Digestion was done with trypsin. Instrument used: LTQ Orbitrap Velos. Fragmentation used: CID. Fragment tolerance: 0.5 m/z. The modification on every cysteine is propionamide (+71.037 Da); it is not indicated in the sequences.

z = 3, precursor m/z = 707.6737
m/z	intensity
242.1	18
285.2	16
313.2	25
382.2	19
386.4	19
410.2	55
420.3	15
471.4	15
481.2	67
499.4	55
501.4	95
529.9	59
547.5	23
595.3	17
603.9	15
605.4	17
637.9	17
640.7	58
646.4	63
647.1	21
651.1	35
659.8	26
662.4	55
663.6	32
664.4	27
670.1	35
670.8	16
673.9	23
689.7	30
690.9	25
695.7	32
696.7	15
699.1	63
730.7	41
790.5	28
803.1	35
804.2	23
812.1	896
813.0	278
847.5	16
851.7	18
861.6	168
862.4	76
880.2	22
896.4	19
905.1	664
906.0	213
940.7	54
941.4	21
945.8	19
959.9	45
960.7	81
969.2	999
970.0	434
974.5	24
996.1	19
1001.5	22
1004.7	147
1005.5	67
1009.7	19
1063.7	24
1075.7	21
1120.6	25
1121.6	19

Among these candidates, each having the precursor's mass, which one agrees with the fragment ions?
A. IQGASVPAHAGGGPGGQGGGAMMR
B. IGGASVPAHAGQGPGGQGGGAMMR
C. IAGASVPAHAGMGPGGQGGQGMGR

C
Matches among the b and y ions: 7 for A, 5 for B and 26 for C.

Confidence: almost certain
Explained peaks:
y22^2: 969.2
y18^2: 812.1
y20^2: 905.1
y19^2: 861.6
y23^2: 1004.7
y11^2: 501.4
b6-18: 481.2
y12^2: 529.9
y7: 662.4
b6: 499.4
y21^2: 940.7
y8: 790.5
b4: 313.2
b13: 1120.6
b12: 1063.7
y11: 1001.5
b13 13C: 1121.6